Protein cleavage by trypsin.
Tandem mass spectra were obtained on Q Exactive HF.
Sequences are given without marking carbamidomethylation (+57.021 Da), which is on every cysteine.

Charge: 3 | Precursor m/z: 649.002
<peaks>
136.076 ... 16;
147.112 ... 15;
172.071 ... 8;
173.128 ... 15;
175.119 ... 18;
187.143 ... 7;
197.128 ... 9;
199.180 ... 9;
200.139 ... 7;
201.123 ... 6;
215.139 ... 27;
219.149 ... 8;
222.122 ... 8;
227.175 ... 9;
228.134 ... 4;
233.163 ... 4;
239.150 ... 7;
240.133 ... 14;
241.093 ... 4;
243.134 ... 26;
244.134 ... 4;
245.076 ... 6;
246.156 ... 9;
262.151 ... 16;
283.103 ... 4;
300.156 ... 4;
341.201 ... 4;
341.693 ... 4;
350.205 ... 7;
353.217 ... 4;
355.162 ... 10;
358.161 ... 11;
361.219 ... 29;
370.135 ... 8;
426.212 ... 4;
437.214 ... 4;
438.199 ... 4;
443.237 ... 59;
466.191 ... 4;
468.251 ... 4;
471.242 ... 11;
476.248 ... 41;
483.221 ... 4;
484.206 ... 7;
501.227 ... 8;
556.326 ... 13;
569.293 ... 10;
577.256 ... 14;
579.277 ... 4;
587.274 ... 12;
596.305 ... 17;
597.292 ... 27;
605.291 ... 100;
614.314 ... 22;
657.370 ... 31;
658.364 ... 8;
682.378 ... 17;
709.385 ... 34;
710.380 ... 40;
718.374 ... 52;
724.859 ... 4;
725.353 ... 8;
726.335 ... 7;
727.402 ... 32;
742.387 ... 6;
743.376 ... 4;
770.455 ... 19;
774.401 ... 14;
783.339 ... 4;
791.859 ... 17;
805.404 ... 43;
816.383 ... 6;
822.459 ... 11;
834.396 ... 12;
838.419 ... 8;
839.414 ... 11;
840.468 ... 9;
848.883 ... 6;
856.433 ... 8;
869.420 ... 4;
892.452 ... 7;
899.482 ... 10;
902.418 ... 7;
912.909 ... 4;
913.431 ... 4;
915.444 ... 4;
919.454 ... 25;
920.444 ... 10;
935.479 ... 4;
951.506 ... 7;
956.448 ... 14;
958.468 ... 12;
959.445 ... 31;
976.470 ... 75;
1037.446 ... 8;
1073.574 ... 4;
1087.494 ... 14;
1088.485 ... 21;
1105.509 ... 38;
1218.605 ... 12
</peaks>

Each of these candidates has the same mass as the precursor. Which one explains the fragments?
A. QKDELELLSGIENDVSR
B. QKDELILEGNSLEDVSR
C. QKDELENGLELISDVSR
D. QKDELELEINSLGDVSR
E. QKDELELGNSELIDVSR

B, which is QKDELILEGNSLEDVSR.

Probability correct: 99%
Marked peaks: y1 = 175.119, y2 = 262.151, y3 = 361.219, y4 = 476.248, y5 = 605.291, y6 = 718.374, y7 = 805.404, y8 = 919.454, y9 = 976.470, y10 = 1105.509, y11 = 1218.605, b4 = 501.227, b5 = 614.314, b6 = 727.402, y5-H2O = 587.274, y8-NH3 = 902.418, y9-H2O = 958.468, y9-NH3 = 959.445, y10-H2O = 1087.494, y10-NH3 = 1088.485, b2-H2O = 239.150, b2-NH3 = 240.133, b3-NH3 = 355.162, b4-H2O = 483.221, b4-NH3 = 484.206, b5-H2O = 596.305, b5-NH3 = 597.292, b6-H2O = 709.385, b6-NH3 = 710.380, b7-H2O = 822.459, b8-H2O = 951.506, internal GN = 172.071, internal SL-CO = 173.128, internal LI-CO = 199.180, internal SL = 201.123, internal EL-CO = 215.139, internal LI = 227.175, internal EL = 243.134, internal DE = 245.076, internal LEG = 300.156, internal DEL = 358.161, internal DELI = 471.242